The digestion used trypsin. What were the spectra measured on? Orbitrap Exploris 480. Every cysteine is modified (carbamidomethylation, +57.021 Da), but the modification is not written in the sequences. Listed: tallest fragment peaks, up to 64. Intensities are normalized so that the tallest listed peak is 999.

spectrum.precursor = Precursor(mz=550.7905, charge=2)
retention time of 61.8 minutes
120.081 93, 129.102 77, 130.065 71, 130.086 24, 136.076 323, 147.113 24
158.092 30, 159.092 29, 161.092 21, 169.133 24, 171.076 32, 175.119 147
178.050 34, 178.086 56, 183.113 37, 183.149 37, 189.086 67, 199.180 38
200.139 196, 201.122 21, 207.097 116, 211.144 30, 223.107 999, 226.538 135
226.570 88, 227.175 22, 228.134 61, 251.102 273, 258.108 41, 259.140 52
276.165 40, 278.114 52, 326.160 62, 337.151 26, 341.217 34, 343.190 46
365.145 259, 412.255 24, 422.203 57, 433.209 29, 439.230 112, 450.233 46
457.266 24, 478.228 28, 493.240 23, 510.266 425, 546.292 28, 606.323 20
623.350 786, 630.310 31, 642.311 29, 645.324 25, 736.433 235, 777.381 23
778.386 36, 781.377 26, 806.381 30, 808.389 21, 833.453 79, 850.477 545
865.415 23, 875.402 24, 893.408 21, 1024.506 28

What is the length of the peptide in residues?
It contains 9 residues.

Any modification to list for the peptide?
No.

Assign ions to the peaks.
imm Y: 136.076
y1-NH3: 158.092
y1: 175.119
IL-CO internal: 199.180
NI-CO internal: 200.139
a2: 223.107
IL internal: 227.175
NI internal: 228.134
b2: 251.102
y2-NH3: 259.140
y2: 276.165
YN internal: 278.114
a3: 337.151
NIL internal: 341.217
b3: 365.145
NILA internal: 412.255
y3-NH3: 422.203
y3: 439.230
a4: 450.233
b4: 478.228
y4-NH3: 493.240
y4: 510.266
y5-NH3: 606.323
y5: 623.350
b6-NH3: 645.324
y6: 736.433
b7-NH3: 808.389
y7-NH3: 833.453
y7: 850.477

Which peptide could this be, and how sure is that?
1. SYNILAYTR 99%

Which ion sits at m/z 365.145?
The ion observed at m/z 365.145 is b3. It represents the first 3 residues (SYN), charge 1+.

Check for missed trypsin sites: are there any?
No, none.

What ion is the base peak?
The peak at m/z 223.107 is assigned to a2, which represents the first 2 residues (SY), charge 1+, minus CO.